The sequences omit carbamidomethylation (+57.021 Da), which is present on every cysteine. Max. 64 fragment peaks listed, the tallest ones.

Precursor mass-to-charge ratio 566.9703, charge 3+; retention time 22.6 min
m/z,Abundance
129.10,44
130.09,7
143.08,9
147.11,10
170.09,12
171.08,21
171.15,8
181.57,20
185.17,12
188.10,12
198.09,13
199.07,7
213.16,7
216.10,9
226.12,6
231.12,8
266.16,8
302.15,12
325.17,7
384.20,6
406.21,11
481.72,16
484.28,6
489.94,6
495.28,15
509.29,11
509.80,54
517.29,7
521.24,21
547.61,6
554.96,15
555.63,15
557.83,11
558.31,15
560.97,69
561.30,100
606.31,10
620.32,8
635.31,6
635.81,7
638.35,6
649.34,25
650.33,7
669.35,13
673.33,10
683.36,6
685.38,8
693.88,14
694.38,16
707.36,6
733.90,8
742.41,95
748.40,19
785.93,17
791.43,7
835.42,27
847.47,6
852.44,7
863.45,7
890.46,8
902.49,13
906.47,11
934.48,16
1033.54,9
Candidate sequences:
- QSPPRASQVVKDCVK, 99%
Modifications: only the fixed ones
Mass error: +0.5 ppm
Cleavages seen: 9 of 14
Specificity: one end was not made by the enzyme
Residues whose order the peaks leave open: P4-Q8, C13-V14
Peak annotations: y1-H2O at 129.10, y1-NH3 at 130.09, y1 at 147.11, a2 at 188.10, b2-H2O at 198.09, b2-NH3 at 199.07, b2 at 216.10, y5++ at 325.17, y3 at 406.21, y13+++ at 495.28, y4 at 521.24, precursor-H2O+++ at 560.97, precursor-NH3+++ at 561.30, b6-NH3 at 620.32, b12-H2O++ at 638.35, y5 at 649.34, y12-NH3++ at 685.38, y12++ at 693.88, y12++ 13C at 694.38, b7-NH3 at 707.36, y13-NH3++ at 733.90, y13++ at 742.41, y6 at 748.40, y14++ at 785.93, b8-NH3 at 835.42, y7 at 847.47, b8 at 852.44, b9-NH3 at 934.48, b10-NH3 at 1033.54

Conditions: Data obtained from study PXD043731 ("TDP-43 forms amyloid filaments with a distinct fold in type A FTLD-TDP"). Sample: Homo sapiens. Proteolysis was carried out with chymotrypsin. Note that the data were acquired on Orbitrap Eclipse with HCD fragmentation.